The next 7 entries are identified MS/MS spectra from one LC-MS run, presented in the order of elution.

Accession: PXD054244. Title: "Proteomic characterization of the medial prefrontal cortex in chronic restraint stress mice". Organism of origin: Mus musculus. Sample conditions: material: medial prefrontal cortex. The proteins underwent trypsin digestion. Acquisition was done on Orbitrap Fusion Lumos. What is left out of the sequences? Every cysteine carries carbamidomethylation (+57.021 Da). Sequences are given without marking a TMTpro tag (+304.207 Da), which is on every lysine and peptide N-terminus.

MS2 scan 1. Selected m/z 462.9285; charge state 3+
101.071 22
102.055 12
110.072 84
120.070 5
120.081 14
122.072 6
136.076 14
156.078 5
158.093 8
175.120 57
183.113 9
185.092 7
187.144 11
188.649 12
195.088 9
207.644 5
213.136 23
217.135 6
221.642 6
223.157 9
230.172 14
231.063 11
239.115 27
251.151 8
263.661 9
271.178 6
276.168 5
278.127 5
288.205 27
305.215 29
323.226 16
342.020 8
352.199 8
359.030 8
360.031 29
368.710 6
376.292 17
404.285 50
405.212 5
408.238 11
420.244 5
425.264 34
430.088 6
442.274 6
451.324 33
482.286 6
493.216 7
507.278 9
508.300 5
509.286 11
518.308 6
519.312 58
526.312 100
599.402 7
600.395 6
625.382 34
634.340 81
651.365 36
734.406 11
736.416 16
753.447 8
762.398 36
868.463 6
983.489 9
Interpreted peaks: 175.120 y1+ +R | 288.205 y2+ +I | 425.264 y3+ +H | 213.136 y3++ | 526.312 y4+ +T | 263.661 y4++ | 625.382 y5+ +V | 753.447 y6+ +Q | 868.463 y7+ +D | 983.489 y8+ +D | 404.285 b1+ +V | 519.312 b2+ +D | 634.340 b3+ +D | 762.398 b4+ +Q | 158.093 y1-NH3+ | 271.178 y2-NH3+ | 408.238 y3-NH3+ | 508.300 y4-H2O+ | 509.286 y4-NH3+ | 736.416 y6-NH3+ | 368.710 y6-NH3++ | 376.292 a1+ | 734.406 a4+ | 223.157 HI-CO internal | 231.063 DD internal | 239.115 TH internal | 251.151 HI internal | 352.199 THI internal | 101.071 imm Q | 110.072 imm H | 305.215 intact tag
Best candidate: VDDQVTHIR
Estimated confidence: confident
Not ruled out: none in contention
Monoisotopic mass: 1385.7588 Da
Error: +3.5 ppm
Explained intensity: 71%
Bond coverage: 8 of 8
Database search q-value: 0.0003
Species: Mus musculus

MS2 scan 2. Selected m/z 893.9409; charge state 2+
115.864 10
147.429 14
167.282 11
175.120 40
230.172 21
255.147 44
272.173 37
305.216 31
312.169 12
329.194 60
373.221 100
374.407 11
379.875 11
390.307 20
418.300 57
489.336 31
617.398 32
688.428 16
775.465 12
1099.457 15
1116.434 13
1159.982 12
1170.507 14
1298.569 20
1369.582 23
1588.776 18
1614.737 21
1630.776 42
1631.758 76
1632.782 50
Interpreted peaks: 175.120 y1+ +R | 272.173 y2+ +P | 373.221 y3+ +T | 1099.457 y9+ | 1170.507 y10+ +A | 1298.569 y11+ +Q | 1369.582 y12+ +A | 418.300 b1+ +L | 489.336 b2+ +A | 617.398 b3+ +Q | 688.428 b4+ +A | 775.465 b5+ +S | 255.147 y2-NH3+ | 390.307 a1+ | 305.216 intact tag
Best candidate: LAQASCSNYDTPR
Estimated confidence: confident
Not ruled out: none in contention
Monoisotopic mass: 1785.8640 Da
Error: +1.8 ppm
Explained intensity: 56%
Bond coverage: 8 of 12
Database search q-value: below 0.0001
Species: Mus musculus

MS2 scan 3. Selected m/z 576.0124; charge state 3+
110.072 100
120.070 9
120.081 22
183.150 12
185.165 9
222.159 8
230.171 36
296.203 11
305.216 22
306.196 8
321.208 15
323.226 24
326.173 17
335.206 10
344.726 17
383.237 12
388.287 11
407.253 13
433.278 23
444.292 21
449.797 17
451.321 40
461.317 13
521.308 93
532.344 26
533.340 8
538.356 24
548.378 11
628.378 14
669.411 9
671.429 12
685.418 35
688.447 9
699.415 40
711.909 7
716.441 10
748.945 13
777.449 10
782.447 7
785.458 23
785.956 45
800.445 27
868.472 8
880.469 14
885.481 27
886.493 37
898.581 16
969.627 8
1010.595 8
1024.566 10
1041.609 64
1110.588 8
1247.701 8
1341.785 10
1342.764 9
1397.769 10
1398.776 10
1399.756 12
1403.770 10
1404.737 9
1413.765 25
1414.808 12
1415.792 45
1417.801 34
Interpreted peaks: 451.321 y1+ +K | 538.356 y2+ +S | 685.418 y3+ +F | 800.445 y4+ +D | 1010.595 y6+ +PI | 461.317 b1+ +R | 716.441 b4+ +PSA | 407.253 b5++ +P | 1041.609 b7+ +ID | 521.308 b7++ | 782.447 y4-H2O+ | 1247.701 y9-H2O+ | 628.378 b3-NH3+ | 699.415 b4-NH3+ | 1024.566 b7-NH3+ | 688.447 a4+ | 326.173 PID internal | 120.081 imm F | 305.216 intact tag
Best candidate: RPSAPIDFSK
Estimated confidence: confident
Not ruled out: none in contention
Monoisotopic mass: 1725.0070 Da
Error: +4.8 ppm
Explained intensity: 37%
Bond coverage: 7 of 9
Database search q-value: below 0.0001
Species: Mus musculus

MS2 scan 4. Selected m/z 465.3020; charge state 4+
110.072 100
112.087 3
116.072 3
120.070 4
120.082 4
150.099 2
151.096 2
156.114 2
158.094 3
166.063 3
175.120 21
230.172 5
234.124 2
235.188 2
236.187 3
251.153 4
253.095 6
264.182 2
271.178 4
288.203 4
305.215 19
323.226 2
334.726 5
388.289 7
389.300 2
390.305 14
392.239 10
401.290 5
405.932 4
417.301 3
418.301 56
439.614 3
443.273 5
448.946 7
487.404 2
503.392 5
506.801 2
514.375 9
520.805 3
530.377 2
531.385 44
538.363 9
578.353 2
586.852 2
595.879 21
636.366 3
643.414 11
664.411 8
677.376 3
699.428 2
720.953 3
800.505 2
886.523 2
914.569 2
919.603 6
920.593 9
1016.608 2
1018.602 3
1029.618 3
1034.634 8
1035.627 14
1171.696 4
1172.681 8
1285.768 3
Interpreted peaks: 175.120 y1+ +R | 288.203 y2+ +L | 401.290 y3+ +L | 514.375 y4+ +L | 643.414 y5+ +E | 538.363 y6++ +K | 595.879 y7++ +D | 664.411 y8++ +H | 443.273 y8+++ | 720.953 y9++ +L | 418.301 b1+ +L | 531.385 b2+ +L | 334.726 b3++ +H | 392.239 b4++ +D | 405.932 b5+++ +K | 448.946 b6+++ +E | 158.094 y1-NH3+ | 271.178 y2-NH3+ | 390.305 a1+ | 503.392 a2+ | 251.153 LH internal | 253.095 HD internal | 110.072 imm H | 112.087 imm R-NH3 | 305.215 intact tag
Best candidate: LLHDKELLLR
Estimated confidence: confident
Not ruled out: none in contention
Monoisotopic mass: 1857.1697 Da
Error: +4.9 ppm
Explained intensity: 73%
Bond coverage: 9 of 9
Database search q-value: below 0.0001
Species: Mus musculus

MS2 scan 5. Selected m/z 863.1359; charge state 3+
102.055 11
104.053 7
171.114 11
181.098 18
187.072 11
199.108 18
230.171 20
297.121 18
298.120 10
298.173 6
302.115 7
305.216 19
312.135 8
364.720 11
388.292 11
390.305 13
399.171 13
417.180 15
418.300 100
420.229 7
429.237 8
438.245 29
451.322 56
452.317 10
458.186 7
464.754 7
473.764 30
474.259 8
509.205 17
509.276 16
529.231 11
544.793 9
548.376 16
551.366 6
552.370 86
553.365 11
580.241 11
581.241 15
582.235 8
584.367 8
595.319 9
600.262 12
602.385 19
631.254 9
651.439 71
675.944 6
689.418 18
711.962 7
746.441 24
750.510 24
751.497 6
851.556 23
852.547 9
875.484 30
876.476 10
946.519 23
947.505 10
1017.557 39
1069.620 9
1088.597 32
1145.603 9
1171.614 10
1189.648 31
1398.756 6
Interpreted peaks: 451.322 y1+ +K | 552.370 y2+ +T | 651.439 y3+ +V | 750.510 y4+ +V | 851.556 y5+ +T | 1069.620 y7+ +SM | 418.300 b1+ +L | 602.385 b3+ +PS | 689.418 b4+ +S | 746.441 b5+ +G | 875.484 b6+ +E | 946.519 b7+ +A | 1017.557 b8+ +A | 1088.597 b9+ +A | 1189.648 b10+ +T | 390.305 a1+ | 171.114 TP-CO internal | 181.098 TP-H2O internal | 187.072 GE internal | 199.108 TP internal | 417.180 PTMS internal | 529.231 PSSGEA internal | 102.055 imm E | 104.053 imm M | 305.216 intact tag
Best candidate: LPSSGEAAATPTMSMTVVTK
Estimated confidence: probable
Not ruled out: none in contention
Monoisotopic mass: 2586.3894 Da
Error: -1.4 ppm
Explained intensity: 63%
Bond coverage: 15 of 19
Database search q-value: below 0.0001
Species: Mus musculus

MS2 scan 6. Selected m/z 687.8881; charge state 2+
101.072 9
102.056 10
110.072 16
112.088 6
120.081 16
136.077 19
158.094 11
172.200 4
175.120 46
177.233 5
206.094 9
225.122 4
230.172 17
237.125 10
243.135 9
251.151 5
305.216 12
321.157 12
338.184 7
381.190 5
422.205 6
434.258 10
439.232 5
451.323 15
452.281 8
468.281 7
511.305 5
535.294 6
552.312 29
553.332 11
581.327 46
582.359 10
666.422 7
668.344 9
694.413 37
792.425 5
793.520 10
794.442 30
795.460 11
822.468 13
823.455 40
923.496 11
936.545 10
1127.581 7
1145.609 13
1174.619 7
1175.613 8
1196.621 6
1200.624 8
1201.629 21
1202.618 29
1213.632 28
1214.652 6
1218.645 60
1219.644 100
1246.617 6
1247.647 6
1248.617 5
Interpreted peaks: 175.120 y1+ +R | 338.184 y2+ +Y | 439.232 y3+ +T | 552.312 y4+ +L | 794.442 y6+ +LE | 923.496 y7+ +E | 452.281 b1+ +F | 581.327 b2+ +E | 694.413 b3+ +L | 823.455 b4+ +E | 936.545 b5+ +L | 158.094 y1-NH3+ | 321.157 y2-NH3+ | 422.205 y3-NH3+ | 535.294 y4-NH3+ | 553.332 a2+ | 666.422 a3+ | 795.460 a4+ | 243.135 EL internal | 102.056 imm E | 112.088 imm R-NH3 | 120.081 imm F | 136.077 imm Y | 305.216 intact tag
Best candidate: FELELTYR
Estimated confidence: confident
Not ruled out: none in contention
Monoisotopic mass: 1373.7516 Da
Error: +7.3 ppm
Explained intensity: 46%
Bond coverage: 7 of 7
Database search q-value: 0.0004
Species: Mus musculus

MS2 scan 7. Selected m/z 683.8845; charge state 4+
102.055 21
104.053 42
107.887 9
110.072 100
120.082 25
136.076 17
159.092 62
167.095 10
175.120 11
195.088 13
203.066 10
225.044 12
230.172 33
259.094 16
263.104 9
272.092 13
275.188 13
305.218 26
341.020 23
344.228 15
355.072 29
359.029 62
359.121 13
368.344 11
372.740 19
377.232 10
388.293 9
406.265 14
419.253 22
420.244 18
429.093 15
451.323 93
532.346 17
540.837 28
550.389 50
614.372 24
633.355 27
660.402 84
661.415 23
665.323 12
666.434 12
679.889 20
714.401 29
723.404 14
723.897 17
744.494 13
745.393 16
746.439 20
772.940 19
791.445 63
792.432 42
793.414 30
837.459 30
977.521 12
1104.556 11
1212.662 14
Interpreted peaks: 451.323 y1+ +K | 550.389 y2+ +V | 344.228 y3++ +H | 372.740 y4++ +G | 420.244 b1+ +D | 540.837 b4++ +LKD | 614.372 b5++ +F | 679.889 b6++ +M | 723.404 b7++ +S | 772.940 b8++ +V | 837.459 b9++ +E | 714.401 b7-H2O++ | 102.055 imm E | 104.053 imm M | 110.072 imm H | 120.082 imm F | 305.218 intact tag
Best candidate: DLKDFMSVELSDGHVK
Estimated confidence: confident
Not ruled out: none in contention
Monoisotopic mass: 2731.5036 Da
Error: +1.9 ppm
Explained intensity: 40%
Bond coverage: 11 of 15
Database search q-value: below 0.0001
Species: Mus musculus